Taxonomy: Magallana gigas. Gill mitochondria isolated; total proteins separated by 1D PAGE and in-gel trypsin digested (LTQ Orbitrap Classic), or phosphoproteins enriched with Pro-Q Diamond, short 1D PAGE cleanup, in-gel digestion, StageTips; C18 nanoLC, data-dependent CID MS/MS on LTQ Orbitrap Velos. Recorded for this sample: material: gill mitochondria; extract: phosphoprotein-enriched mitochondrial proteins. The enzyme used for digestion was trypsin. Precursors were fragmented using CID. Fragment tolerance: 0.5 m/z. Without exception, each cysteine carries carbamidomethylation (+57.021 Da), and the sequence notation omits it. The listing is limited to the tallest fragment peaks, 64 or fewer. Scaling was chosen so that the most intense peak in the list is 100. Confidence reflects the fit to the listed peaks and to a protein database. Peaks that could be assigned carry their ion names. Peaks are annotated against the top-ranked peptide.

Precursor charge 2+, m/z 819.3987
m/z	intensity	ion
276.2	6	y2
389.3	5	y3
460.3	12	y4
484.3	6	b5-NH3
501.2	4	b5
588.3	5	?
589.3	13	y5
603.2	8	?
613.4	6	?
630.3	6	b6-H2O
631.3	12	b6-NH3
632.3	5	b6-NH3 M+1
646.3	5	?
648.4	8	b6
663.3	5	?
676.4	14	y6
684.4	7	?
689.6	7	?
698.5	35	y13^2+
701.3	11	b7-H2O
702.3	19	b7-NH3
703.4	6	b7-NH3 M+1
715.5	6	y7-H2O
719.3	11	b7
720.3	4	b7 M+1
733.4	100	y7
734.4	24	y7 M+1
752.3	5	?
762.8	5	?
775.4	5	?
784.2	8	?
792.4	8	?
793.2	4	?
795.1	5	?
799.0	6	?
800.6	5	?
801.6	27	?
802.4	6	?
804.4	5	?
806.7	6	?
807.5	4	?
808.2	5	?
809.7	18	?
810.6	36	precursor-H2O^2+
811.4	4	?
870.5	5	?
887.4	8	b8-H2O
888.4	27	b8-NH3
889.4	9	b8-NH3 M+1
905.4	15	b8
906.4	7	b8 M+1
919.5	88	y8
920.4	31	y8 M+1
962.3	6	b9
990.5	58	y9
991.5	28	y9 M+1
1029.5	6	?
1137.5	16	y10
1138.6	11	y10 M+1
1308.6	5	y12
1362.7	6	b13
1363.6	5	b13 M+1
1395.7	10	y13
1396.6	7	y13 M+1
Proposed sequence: LESGNFAWGSEAITR, 99%
Modifications: none | Calculated mass: 1636.7845 Da | Mass error: -1.0 ppm | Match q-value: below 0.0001 | Measured neutral mass: 1636.783 Da